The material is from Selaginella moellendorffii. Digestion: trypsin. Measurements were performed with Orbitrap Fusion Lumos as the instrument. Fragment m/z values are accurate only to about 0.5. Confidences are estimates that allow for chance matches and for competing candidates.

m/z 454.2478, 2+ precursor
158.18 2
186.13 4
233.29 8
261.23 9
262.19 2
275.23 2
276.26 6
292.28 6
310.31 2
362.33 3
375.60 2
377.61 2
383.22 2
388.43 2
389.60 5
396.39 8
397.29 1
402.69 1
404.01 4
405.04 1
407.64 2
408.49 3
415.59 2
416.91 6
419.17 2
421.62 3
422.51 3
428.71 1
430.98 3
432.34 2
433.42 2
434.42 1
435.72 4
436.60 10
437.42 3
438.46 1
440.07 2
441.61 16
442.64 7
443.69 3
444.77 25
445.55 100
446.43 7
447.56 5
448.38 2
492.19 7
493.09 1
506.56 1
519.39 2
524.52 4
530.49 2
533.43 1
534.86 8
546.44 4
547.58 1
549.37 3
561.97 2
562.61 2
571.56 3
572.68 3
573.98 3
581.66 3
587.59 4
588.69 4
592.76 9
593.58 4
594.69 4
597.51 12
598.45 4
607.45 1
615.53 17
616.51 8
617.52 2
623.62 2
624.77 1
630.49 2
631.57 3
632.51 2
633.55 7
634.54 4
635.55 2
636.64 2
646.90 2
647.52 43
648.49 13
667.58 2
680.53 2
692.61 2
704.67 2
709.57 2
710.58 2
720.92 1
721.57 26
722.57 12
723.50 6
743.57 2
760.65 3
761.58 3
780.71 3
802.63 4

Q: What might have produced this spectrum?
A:
  FLTSPSQK [probable]

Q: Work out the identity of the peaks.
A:
ion	m/z
precursor-H2O^2	445.55
y6	647.52
b6-H2O	615.53
y6 13C	648.49
b2	261.23
b6-H2O 13C	616.51
a2	233.29
b6	633.55
y7	760.65
y6-NH3	630.49

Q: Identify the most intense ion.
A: Ion precursor-H2O^2 is the peak at m/z 445.55: the whole peptide after loss of water.

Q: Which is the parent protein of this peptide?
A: PsbP C-terminal domain-containing protein (SELMODRAFT_74043, D8QN05), residues 78 to 85 (shared; other genes: 1).

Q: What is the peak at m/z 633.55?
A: m/z 633.55, ion b6, the first 6 residues (FLTSPS), charge 1+.